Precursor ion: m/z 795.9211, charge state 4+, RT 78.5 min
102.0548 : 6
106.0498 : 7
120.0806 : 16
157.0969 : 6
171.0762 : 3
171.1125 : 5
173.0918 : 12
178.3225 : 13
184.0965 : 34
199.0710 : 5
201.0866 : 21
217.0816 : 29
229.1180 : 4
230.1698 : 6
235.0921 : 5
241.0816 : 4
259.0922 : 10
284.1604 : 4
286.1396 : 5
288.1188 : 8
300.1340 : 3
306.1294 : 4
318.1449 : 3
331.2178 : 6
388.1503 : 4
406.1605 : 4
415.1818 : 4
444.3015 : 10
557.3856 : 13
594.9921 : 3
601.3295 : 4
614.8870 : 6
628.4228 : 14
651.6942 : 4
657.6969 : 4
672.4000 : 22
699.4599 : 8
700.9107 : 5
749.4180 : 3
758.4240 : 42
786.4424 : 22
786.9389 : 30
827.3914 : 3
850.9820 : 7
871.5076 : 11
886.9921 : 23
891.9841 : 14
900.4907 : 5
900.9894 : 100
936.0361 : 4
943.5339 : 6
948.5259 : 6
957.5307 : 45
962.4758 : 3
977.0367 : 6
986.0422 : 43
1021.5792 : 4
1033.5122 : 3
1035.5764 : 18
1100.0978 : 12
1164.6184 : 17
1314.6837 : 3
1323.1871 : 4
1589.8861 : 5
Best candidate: [TMT6plex]-TLLAAGDK[TMT6plex]DGDGK[Succinyl]IGVEEFSTLVAES - 0.85
Theoretical neutral mass: 3179.6491 Da; Precursor mass error: +1.9 ppm; Share of listed intensity explained: 78%; Cleavages seen: 20 of 25; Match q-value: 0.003; Organism: Mus musculus; Order taken from the database: G6-D7, F19-V23
Fragment annotation:
102.0548	E immonium
106.0498	y1+
120.0806	F immonium
157.0969	internal-GV
171.1125	internal-IG
173.0918	internal-AE-CO
201.0866	internal-AE
217.0816	y2-H2O+
229.1180	internal-VE
230.1698	cleaved tag
235.0921	y2+
241.0816	internal-EE-H2O
259.0922	internal-EE
286.1396	internal-GK[Succinyl]
288.1188	y3-H2O+
306.1294	y3+
331.2178	b1+
388.1503	internal-EEF-H2O
406.1605	internal-EEF
415.1818	internal-GVEE
444.3015	b2+
557.3856	b3+
614.8870	b8++
628.4228	b4+
657.6969	b15+++
672.4000	b9++
699.4599	b5+
700.9107	b10++
749.4180	b11-H2O++
758.4240	b11++
786.9389	b12++
871.5076	b7+
891.9841	b13-H2O++
900.9894	b13++
948.5259	b14-H2O++
957.5307	b14++
977.0367	b15-H2O++
986.0422	b15++
1035.5764	b16++
1100.0978	b17++
1164.6184	b18++
1323.1871	b21-H2O++

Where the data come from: Sample origin: Mus musculus. Sample details: strain: C57BL/6J; material: quadriceps muscle; extract: TiO2 phosphopeptide enrichment (acetyl-lysine flow-through); sex: female; mixed groups: young, aged, aged + Corylin, pooled reference. The protein sample was treated with trypsin for digestion. Instrument | Orbitrap Fusion Lumos.